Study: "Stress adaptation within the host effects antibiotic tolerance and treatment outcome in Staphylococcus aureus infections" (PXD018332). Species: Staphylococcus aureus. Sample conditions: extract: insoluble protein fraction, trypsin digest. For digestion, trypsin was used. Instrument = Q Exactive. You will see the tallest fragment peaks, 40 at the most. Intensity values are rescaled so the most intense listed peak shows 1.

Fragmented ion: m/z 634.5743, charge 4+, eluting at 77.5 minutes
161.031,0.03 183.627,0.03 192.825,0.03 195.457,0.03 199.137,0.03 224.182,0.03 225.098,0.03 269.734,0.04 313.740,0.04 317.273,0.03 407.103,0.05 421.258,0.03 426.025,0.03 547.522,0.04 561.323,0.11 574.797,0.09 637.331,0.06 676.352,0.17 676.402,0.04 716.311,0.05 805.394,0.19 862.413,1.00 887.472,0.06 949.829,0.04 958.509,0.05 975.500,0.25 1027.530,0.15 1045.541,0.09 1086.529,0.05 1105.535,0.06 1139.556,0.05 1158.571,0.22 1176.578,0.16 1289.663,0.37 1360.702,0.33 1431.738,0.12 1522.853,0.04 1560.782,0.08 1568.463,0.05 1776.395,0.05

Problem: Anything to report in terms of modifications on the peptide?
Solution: No modification to report.

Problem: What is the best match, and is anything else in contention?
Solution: HSIEVAHLASMLAAELGEDETLAK, probability 99%

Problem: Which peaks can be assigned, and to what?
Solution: [(561.323, "y5"), (676.352, "y6"), (805.394, "y7"), (862.413, "y8"), (975.500, "y9"), (225.098, "b2"), (637.331, "b6"), (887.472, "b8"), (958.509, "b9"), (1045.541, "b10"), (1176.578, "b11"), (1289.663, "b12"), (1360.702, "b13"), (1431.738, "b14"), (1560.782, "b15"), (1086.529, "y10-H2O"), (1027.530, "b10-H2O"), (1158.571, "b11-H2O"), (421.258, "VAHL internal")]

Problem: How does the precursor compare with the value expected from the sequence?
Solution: Calculated m/z: 634.5744; error: -0.2 ppm.

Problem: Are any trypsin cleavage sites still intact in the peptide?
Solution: No missed cleavages.